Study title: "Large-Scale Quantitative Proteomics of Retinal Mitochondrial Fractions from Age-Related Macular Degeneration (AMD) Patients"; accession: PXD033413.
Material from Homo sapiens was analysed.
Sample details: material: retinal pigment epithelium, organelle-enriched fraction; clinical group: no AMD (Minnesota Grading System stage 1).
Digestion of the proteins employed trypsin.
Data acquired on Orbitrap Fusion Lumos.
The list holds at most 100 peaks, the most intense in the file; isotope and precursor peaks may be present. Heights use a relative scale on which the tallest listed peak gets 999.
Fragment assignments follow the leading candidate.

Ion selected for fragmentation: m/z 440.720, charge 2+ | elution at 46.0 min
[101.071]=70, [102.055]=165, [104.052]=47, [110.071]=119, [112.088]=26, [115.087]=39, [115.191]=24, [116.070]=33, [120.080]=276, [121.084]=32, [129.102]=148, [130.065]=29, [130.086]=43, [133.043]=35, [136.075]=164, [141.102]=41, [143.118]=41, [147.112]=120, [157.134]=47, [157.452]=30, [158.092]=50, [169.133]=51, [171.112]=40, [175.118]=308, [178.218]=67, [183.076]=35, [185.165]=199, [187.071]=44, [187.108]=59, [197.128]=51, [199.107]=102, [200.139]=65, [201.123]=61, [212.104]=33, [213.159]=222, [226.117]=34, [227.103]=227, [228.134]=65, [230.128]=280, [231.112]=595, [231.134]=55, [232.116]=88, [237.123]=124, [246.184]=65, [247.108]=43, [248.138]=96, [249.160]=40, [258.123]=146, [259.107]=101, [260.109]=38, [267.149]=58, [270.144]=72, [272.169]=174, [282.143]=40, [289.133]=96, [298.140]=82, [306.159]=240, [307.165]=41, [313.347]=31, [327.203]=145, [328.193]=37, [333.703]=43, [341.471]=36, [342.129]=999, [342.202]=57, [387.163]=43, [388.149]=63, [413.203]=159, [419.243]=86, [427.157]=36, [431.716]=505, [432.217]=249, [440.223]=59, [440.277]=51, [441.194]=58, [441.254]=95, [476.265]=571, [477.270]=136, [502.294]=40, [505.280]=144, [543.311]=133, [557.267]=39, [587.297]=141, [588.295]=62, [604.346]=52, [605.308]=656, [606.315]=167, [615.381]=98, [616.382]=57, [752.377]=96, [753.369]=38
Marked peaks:
175.118: y1 +R
306.159: y2 +M
419.243: y3 +L
476.265: y4 +G
605.308: y5 +E
752.377: y6 +F
158.092: y1-NH3
289.133: y2-NH3
587.297: y5-H2O
258.123: b2-H2O
259.107: b2-NH3
387.163: b3-H2O
388.149: b3-NH3
557.267: b5-H2O
101.071: a1
248.138: a2
431.716: p-H2O++
102.055: immonium E
104.052: immonium M
112.088: immonium R-NH3
120.080: immonium F
121.084: immonium F 13C
260.109: b2-NH3 13C
307.165: y2 13C
432.217: p-H2O++ 13C
477.270: y4 13C
588.295: y5-H2O 13C
606.315: y5 13C
Call: QFEGLMR
How sure: 0.99
Could also be: none
Modifications: none; Molecular formula: C38H61N11O11S; Theoretical neutral mass: 879.4273 Da; Bonds covered: 6 of 6; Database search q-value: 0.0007; Neutral mass: 879.425 Da; Stretches of unproven order: none